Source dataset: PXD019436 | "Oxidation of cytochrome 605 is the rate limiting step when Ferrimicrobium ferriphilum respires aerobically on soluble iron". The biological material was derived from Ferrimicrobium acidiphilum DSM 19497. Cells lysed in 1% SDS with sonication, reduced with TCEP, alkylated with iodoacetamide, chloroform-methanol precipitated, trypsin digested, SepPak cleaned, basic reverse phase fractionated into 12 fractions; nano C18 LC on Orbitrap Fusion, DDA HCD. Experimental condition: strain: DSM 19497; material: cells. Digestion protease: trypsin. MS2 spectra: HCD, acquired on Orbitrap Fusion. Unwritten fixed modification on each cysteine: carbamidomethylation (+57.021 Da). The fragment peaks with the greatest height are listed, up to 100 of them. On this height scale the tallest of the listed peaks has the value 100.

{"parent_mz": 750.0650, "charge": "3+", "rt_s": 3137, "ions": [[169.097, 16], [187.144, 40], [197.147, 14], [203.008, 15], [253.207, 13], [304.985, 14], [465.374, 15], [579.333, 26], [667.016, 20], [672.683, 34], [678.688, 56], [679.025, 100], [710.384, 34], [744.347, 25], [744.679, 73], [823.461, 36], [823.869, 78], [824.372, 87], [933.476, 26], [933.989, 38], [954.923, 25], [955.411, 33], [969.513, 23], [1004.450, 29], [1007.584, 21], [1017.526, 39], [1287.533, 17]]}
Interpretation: TLPATWDDDLLAILMHVRPA [90%]
Mods: none
Chemical formula: C102H162N26O29S
Calculated mass: 2247.1722 Da
Precursor mass error: +0.4 ppm
Bond coverage: 6 of 19
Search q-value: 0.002
Source protein: Oligopeptide-binding protein AppA (appA2, A0A0D8FSY8)
Taxon: Ferrimicrobium acidiphilum
Neutral mass: 2247.173 Da
Residues whose order the peaks leave open: T1-L2, P3-A4, T5-L11, A12-I13, H16-A20
What each peak is: y2-H2O at 169.097, a2 at 187.144, y5 at 579.333, y18+++ at 678.688, y18+++ isotope at 679.025, y6 at 710.384, y7 at 823.461, y16++ at 933.476, y9 at 1007.584, y18++ at 1017.526